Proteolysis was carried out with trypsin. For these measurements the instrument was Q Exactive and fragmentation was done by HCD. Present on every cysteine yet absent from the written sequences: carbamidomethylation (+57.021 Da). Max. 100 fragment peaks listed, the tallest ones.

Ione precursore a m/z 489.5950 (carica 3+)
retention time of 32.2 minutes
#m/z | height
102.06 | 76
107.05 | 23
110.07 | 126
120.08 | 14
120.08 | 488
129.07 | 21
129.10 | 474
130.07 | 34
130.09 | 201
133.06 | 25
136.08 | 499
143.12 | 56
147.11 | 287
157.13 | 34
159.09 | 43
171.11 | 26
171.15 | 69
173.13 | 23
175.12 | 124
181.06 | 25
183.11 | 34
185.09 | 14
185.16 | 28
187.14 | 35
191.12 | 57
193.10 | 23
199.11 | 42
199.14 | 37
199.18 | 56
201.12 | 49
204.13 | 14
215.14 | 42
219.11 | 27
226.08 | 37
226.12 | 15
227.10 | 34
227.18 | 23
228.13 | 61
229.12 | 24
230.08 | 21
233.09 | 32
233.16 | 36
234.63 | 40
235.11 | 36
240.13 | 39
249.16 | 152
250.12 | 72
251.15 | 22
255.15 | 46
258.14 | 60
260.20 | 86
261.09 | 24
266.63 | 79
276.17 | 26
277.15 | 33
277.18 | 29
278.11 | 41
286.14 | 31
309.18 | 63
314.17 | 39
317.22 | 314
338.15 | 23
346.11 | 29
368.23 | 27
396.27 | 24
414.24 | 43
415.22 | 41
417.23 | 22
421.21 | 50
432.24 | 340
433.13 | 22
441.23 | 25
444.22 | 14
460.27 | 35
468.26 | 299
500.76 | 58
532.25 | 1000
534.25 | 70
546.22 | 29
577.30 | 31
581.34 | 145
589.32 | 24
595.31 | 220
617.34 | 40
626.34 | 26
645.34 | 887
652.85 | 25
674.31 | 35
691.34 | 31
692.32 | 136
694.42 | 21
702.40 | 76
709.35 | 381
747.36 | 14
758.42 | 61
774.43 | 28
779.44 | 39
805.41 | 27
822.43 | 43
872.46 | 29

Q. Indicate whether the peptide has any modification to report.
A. Yes, it bears oxidation on M1 and deamidation on N9.

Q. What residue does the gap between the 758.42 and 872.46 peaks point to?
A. The observed gap, 114.04, agrees with the residue mass of asparagine (N), 114.04.

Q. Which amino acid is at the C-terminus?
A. Residue: lysine (K).

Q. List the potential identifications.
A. M(+15.99)RLDIINYN(+0.98)GLK (firm, 99%)

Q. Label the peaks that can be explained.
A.
y(1)-H2O	129.10
y(1)-NH3	130.09
imm(Y)	136.08
internal GL-CO	143.12
y(1)	147.11
internal GL	171.11
internal II-CO	199.18
internal LD-CO	201.12
internal II	227.18
internal IN	228.13
internal LD	229.12
internal NY-CO	250.12
y(2)	260.20
b(4)^2	266.63
internal NY	278.11
internal N(+0.98)GL	286.14
b(5)-H2O^2	314.17
y(3)	317.22
y(4)-H2O	414.24
y(4)-NH3	415.22
b(3)	417.23
y(4)	432.24
b(4)-CH4SO	468.26
b(4)	532.25
b(5)-CH4SO	581.34
y(5)	595.31
a(5)	617.34
b(5)	645.34
y(6)-NH3	692.32
b(6)-CH4SO	694.42
y(6)	709.35
b(6)	758.42
y(7)-NH3	805.41
y(7)	822.43
b(7)	872.46

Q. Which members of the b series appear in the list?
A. b3, b4, b5, b6 and b7.

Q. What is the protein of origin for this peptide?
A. UDP-N-acetylmuramoyl-tripeptide--D-alanyl-D-alanine ligase (murF, A3DE30, Acetivibrio thermocellus), residues 318 to 329.

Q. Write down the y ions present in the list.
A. y1, y2, y3, y4, y5, y6 and y7.

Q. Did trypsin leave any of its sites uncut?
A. 1: after R2.